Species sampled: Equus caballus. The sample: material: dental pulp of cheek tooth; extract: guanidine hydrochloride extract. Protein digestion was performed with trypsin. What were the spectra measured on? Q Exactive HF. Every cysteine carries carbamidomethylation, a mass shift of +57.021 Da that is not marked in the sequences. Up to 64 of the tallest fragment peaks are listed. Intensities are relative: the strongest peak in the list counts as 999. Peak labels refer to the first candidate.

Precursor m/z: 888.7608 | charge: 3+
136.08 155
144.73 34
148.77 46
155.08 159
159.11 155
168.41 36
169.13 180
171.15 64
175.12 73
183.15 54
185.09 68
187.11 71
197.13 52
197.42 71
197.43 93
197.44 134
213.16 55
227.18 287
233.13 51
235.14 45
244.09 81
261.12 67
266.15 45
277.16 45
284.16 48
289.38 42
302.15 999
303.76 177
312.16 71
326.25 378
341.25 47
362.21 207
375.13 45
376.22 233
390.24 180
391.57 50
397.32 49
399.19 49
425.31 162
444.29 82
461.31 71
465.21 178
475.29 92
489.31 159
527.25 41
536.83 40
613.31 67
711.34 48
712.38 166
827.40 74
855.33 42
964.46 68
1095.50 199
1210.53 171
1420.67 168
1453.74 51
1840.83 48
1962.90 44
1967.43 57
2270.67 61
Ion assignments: 136.08 (Y immonium) | 159.11 (a2) | 175.12 (y1) | 187.11 (b2) | 284.16 (int(VSP)) | 302.15 (int(FPG)) | 312.16 (int(PVD)) | 375.13 (int(DQM)) | 399.19 (int(SPVD)) | 613.31 (y4) | 712.38 (y5) | 827.40 (y6) | 964.46 (y7) | 1095.50 (y8) | 1210.53 (y9) | 1420.67 (y11)
Top hit: SVSPVDQMFPGVPLDMHDVFQYR (confidence 90%)
Precursor mass error: +3.5 ppm
Intensity explained: 38%
Cleavages seen: 9 of 22
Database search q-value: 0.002
Residues whose order the peaks leave open: S1-V2, S3-V12, P13-L14, F20-Y22